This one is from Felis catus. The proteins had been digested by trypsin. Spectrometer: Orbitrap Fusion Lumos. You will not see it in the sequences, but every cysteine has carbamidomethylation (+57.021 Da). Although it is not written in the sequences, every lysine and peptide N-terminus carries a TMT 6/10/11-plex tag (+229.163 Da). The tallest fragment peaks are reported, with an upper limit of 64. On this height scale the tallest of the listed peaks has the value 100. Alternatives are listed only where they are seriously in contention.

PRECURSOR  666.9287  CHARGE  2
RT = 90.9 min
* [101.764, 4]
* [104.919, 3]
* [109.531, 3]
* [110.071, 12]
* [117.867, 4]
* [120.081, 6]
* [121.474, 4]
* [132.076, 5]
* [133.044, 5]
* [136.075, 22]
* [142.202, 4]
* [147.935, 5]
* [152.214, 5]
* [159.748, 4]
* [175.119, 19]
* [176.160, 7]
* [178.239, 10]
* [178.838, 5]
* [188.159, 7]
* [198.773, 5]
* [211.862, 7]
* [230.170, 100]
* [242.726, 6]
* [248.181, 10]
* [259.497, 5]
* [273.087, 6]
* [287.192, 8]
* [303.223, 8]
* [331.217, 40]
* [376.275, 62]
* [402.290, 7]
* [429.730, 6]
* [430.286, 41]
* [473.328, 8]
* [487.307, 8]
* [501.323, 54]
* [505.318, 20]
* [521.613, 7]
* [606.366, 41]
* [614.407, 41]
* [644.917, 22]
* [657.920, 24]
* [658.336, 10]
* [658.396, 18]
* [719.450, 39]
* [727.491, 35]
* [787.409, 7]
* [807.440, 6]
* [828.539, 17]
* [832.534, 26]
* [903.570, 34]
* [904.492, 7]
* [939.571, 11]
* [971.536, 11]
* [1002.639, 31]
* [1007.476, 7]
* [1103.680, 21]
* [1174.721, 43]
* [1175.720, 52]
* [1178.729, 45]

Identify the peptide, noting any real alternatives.
- TVALLTEK, 0.99

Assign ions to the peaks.
376.275 is y(1); 505.318 is y(2); 606.366 is y(3); 719.450 is y(4); 832.534 is y(5); 903.570 is y(6); 1002.639 is y(7); 331.217 is b(1); 430.286 is b(2); 501.323 is b(3); 614.407 is b(4); 727.491 is b(5); 828.539 is b(6); 487.307 is y(2)-H2O; 939.571 is b(7)-H2O; 303.223 is a(1); 402.290 is a(2); 473.328 is a(3); 657.920 is p-H2O^2; 230.170 is whole tag